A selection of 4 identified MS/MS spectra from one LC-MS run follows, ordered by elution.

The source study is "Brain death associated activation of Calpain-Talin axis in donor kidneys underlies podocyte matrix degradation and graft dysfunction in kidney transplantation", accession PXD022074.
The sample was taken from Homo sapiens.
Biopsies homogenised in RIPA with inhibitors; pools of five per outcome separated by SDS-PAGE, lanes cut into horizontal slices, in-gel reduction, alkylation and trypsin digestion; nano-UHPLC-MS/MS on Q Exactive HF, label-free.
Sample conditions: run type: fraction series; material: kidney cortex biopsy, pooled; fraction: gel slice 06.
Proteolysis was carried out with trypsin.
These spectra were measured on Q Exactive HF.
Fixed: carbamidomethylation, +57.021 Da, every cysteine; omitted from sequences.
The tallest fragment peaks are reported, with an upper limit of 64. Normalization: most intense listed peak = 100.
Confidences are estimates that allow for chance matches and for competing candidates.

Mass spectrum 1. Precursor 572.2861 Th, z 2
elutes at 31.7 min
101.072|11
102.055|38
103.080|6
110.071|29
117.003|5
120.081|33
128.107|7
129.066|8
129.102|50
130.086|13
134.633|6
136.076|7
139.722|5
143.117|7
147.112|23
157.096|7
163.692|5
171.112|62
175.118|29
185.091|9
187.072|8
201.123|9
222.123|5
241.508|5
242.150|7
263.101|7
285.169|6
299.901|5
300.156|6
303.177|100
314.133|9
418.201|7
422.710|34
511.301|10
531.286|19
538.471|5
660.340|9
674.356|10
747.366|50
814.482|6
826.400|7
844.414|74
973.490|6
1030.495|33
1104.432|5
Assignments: 101.072 [imm. Q]; 102.055 [imm. E]; 143.117 [a2]; 157.096 [int. PS-CO]; 171.112 [b2]; 175.118 [y1]; 185.091 [int. PS]; 187.072 [int. GE]; 300.156 [b3]; 303.177 [y2]; 314.133 [int. EPS]; 418.201 [y3]; 422.710 [y7^2]; 531.286 [y4]; 747.366 [y6]; 826.400 [y7-H2O]; 844.414 [y7]
Sequence: LGEPSEIDQR (0.99)
Modifications: none
Molecular formula: C47H78N14O19
Source protein: WASH complex subunit 4 (WASHC4, Q2M389)

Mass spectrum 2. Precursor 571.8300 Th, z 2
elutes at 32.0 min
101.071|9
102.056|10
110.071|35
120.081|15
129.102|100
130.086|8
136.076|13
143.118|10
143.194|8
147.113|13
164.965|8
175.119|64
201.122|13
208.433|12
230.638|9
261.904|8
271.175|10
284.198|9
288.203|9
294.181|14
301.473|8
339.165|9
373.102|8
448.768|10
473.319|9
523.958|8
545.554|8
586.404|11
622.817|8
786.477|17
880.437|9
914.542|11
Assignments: 101.071 [imm. Q]; 102.056 [a1]; 175.119 [y1]; 201.122 [a2]; 271.175 [y2-NH3]; 288.203 [y2]; 339.165 [b3-H2O]; 448.768 [y8-H2O^2]; 473.319 [y4]; 586.404 [y5]; 786.477 [y7]; 914.542 [y8]
Sequence: EVQAEIGKLR (0.99)
Modifications: none
Molecular formula: C49H87N15O16
Source protein: E3 ubiquitin-protein ligase BRE1B (RNF40, O75150)

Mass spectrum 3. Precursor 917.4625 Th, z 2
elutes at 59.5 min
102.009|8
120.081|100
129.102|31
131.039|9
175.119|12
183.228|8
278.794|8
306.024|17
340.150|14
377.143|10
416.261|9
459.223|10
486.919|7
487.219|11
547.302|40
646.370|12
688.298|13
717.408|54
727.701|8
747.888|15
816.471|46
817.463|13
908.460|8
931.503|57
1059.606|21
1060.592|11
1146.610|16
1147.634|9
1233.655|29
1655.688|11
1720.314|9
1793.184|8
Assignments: 120.081 [imm. F]; 175.119 [y1]; 340.150 [b3]; 377.143 [int. DFN]; 416.261 [y3]; 459.223 [a4]; 487.219 [b4]; 547.302 [y4]; 646.370 [y5]; 688.298 [b6]; 717.408 [y6]; 747.888 [y13^2]; 816.471 [y7]; 908.460 [p-H2O^2]; 931.503 [y8]; 1059.606 [y9]; 1233.655 [y11]
Sequence: [Gln->pyro-Glu]-QLDFNSSKDVAVMQLR (0.99)
Modifications: cyclisation to pyroglutamate on the N-terminus
Molecular formula: C79H128N22O26S
Source protein: Coatomer subunit alpha (COPA, P53621)

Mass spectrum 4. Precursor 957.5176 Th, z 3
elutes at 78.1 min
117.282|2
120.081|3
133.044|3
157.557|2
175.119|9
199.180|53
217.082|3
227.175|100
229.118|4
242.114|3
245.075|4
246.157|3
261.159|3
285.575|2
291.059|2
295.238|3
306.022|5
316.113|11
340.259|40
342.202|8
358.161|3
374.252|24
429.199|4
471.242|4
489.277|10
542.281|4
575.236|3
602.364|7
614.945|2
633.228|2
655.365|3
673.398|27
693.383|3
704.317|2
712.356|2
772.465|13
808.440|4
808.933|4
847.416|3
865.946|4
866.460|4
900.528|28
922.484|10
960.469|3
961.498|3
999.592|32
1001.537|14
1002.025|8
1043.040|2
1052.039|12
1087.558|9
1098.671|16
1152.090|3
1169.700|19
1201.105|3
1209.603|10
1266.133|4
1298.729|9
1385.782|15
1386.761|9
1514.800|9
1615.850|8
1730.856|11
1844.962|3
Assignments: 175.119 [y1]; 199.180 [a2]; 217.082 [int. DT]; 227.175 [b2]; 229.118 [int. LD]; 245.075 [int. DE]; 246.157 [y2]; 316.113 [int. DEA]; 340.259 [b3]; 342.202 [int. LLD]; 358.161 [int. LDE]; 374.252 [y3]; 429.199 [int. LDEA]; 471.242 [int. LLDE]; 489.277 [y4]; 602.364 [y5]; 673.398 [y6]; 693.383 [y13^2]; 772.465 [y7]; 808.440 [y15^2]; 865.946 [y16^2]; 900.528 [y8]; 922.484 [y17^2]; 999.592 [y9]; 1001.537 [y19^2]; 1043.040 [y20-H2O^2]; 1052.039 [y20^2]; 1087.558 [y21^2]; 1098.671 [y10]; 1152.090 [y22^2]; 1169.700 [y11]; 1201.105 [y23-NH3^2]; 1209.603 [y23^2]; 1266.133 [y24^2]; 1298.729 [y12]; 1385.782 [y13]; 1514.800 [y14]; 1615.850 [y15]
Sequence: ILLLDEATSALDTESEAVVQVALDKAR (0.99)
Modifications: none
Molecular formula: C124H212N32O45
Source protein: ATP-dependent translocase ABCB1 (ABCB1, P08183)